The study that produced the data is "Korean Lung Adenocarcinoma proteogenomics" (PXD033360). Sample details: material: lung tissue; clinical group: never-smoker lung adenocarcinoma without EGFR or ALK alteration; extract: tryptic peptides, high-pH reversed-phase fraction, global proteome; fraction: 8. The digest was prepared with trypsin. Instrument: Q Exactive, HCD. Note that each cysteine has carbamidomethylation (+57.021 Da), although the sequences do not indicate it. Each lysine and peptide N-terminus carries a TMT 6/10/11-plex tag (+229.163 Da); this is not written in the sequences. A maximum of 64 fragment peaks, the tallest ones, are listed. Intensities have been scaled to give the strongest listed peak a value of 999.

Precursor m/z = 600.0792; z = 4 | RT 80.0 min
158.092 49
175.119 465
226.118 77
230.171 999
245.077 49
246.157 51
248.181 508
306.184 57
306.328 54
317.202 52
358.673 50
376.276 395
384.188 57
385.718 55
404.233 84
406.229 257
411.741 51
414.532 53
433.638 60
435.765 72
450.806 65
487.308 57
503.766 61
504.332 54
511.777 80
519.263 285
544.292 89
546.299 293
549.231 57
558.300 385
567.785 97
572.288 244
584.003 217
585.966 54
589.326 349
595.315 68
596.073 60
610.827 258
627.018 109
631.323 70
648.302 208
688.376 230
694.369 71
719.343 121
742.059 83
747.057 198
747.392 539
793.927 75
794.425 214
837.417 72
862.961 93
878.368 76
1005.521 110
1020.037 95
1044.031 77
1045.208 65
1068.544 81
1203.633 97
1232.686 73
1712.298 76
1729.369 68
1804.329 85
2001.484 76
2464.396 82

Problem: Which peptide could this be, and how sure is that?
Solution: SSDEATKPTPNPRPQSAR
Match probability: 99%

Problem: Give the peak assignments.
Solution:
ion	m/z
y1-NH3	158.09
y1	175.12
internal-PQ	226.12
whole tag	230.17
internal-DE	245.08
y2	246.16
b1	317.20
internal-PQSA	384.19
b2	404.23
y7²⁺	406.23
y9²⁺	511.78
b3	519.26
y5	558.30
y14³⁺	584.00
b7²⁺	589.33
y11²⁺	610.83
y15³⁺	627.02
b4	648.30
b9²⁺	688.38
y17³⁺	694.37
b5	719.34
b11²⁺	793.93
y7-NH3	794.43
y9-NH3	1005.52
y11-NH3	1203.63

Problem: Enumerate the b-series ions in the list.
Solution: b1, b2, b3, b4, b5, b7, b9 and b11.

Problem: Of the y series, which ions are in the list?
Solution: y1, y2, y5, y7, y9, y11, y14, y15 and y17.

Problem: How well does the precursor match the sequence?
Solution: The deviation from the calculated m/z of 600.0776 is +2.6 ppm.

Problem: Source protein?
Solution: NHS-like protein 2 (NHSL2, Q5HYW2), residues 164 to 181.